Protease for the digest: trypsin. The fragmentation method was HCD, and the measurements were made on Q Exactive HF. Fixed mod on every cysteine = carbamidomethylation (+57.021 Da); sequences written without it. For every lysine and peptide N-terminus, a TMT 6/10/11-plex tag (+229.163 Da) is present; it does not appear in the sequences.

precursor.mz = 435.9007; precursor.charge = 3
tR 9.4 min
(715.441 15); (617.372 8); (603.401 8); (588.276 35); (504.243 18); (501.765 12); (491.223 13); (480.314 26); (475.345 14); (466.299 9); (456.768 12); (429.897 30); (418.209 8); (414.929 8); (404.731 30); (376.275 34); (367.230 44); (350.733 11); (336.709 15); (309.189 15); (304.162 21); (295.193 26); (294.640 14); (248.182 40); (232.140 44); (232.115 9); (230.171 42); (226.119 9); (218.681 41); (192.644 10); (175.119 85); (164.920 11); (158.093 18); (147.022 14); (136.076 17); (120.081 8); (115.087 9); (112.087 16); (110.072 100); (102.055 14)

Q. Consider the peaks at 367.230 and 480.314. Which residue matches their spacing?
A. The match is leucine or isoleucine (L/I): gap 113.084, residue mass 113.084.

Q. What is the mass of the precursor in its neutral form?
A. First m/z − 1.00728, then × 3: 1304.680 Da.

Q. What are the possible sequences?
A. HLHTPGSN(+0.98)GR (firm)

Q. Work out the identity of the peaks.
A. 110.072 immonium H, 112.087 immonium R-NH3, 158.093 y1-NH3, 175.119 y1, 230.171 intact tag, 232.140 y2, 294.640 y6++, 309.189 b3++, 367.230 b1, 429.897 parent-H2O+++, 480.314 b2, 491.223 y5, 588.276 y6, 617.372 b3

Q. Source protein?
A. SZT2 subunit of KICSTOR complex (Szt2, D3ZUQ8), residues 595 to 604.

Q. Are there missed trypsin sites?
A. No site was missed.

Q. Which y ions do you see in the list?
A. y1, y2, y5 and y6.

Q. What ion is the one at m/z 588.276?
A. The peak at m/z 588.276 belongs to y6, i.e. the last 6 residues (PGSNGR), charge 1+.